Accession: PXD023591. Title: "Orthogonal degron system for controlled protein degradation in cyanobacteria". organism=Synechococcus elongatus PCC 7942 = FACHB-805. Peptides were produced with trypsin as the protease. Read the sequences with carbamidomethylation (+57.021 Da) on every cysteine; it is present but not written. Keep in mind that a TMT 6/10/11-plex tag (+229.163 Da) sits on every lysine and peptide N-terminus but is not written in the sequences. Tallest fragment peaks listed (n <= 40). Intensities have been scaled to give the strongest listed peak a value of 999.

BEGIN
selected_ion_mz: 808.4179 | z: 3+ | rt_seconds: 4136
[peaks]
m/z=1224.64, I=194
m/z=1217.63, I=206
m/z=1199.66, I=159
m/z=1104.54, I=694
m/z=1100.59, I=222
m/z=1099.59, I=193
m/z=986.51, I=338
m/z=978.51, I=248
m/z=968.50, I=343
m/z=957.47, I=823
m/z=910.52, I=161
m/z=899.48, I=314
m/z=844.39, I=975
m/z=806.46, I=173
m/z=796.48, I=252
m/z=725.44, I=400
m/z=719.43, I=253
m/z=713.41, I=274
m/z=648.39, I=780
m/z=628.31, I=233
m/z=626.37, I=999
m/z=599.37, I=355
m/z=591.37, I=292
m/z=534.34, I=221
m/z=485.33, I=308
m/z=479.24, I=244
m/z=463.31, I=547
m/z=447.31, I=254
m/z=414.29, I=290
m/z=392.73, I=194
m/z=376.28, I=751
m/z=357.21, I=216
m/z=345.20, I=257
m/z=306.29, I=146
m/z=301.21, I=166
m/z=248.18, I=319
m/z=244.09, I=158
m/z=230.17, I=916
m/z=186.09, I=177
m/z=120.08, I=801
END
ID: DPGESEIFIVEGDSAGGSAK
Match confidence: near certain, 99%
Mods: only the fixed ones; Theoretical neutral mass: 2422.2269 Da; Precursor error: +2.0 ppm; Intensity explained: 54%; Bond coverage: 14 of 19; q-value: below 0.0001; Species: Synechococcus elongatus; Residues the ladder does not order: P2-E4, S5-E6, V10-E11, G12-D13
Ions assigned:
- 376.28: y1
- 447.31: y2
- 534.34: y3
- 591.37: y4
- 648.39: y5
- 719.43: y6
- 806.46: y7
- 978.51: y9
- 345.20: b1
- 628.31: b4
- 844.39: b6
- 957.47: b7
- 1104.54: b8
- 1217.63: b9
- 186.09: int. AGG
- 120.08: imm. F
- 230.17: whole tag